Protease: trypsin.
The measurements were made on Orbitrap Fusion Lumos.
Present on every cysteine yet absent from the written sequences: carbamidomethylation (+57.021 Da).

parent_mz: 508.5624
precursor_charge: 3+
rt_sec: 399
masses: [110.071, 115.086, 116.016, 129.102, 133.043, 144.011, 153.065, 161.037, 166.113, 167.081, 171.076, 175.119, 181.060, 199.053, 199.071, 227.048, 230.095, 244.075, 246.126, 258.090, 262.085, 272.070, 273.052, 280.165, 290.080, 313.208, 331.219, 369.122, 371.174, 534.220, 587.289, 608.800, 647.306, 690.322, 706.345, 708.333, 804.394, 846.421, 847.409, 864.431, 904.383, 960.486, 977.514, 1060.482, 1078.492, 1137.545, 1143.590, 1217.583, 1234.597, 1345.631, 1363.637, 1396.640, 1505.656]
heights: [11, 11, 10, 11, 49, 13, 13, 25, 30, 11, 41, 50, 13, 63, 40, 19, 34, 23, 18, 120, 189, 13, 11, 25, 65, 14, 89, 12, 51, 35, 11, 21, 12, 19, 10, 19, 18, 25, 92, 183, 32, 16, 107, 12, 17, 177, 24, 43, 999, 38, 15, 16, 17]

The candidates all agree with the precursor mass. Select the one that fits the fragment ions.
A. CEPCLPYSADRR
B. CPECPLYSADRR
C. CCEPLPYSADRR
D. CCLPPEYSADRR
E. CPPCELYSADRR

A: CEPCLPYSADRR. Matched ions (b and y): 9 for A, 7 for B, 6 for C, 4 for D and 5 for E.

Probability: 0.99
Peak assignments: a1 133.043, y2^2 166.113, y1 175.119, int. PC-CO 230.095, int. PC 258.090, a2 262.085, b2-H2O 272.070, b2 290.080, y2-H2O 313.208, y2 331.219, b3-H2O 369.122, int. PCL 371.174, int. PYSAD 534.220, y5-NH3 587.289, y10-H2O^2 608.800, int. PYSADR 690.322, y7-H2O 846.421, y7-NH3 847.409, y7 864.431, y8-NH3 960.486, y8 977.514, y9 1137.545, y10 1234.597, y11-H2O 1345.631, y11 1363.637